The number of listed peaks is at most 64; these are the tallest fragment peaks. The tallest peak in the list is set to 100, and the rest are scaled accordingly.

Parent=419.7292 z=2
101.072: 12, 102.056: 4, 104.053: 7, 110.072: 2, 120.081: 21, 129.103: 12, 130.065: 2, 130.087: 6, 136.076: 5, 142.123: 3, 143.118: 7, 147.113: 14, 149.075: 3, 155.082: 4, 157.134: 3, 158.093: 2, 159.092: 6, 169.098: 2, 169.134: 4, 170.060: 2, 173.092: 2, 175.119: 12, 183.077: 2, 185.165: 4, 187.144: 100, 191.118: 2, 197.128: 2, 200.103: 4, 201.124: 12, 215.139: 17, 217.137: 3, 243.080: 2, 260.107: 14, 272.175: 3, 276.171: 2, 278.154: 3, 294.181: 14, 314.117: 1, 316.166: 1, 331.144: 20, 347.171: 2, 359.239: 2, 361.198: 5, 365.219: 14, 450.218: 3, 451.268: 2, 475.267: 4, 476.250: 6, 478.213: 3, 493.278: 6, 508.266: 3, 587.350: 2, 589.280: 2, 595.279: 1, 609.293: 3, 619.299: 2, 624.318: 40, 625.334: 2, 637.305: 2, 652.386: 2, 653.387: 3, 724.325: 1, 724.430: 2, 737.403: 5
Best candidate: TLMQAFK, confident
Mods: none | Formula: C38H63N9O10S | Share of listed intensity explained: 71% | Backbone bonds with an ion: 6 of 6 | Order not shown by the fragments: none
Peak labels:
mz,ion
147.113,y1
294.181,y2
365.219,y3
493.278,y4
624.318,y5
737.403,y6
215.139,b2
129.103,y1-H2O
130.087,y1-NH3
276.171,y2-H2O
475.267,y4-H2O
476.250,y4-NH3
197.128,b2-H2O
187.144,a2
200.103,internal QA
260.107,internal MQ
331.144,internal MQA
347.171,internal QAF
478.213,internal MQAF
101.072,immonium Q
104.053,immonium M
120.081,immonium F

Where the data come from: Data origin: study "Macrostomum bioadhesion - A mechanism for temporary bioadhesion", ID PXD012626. Material from Macrostomum lignano was analysed. The protease used was trypsin. The peptide ions were fragmented by HCD; the mass spectrometer was Q Exactive.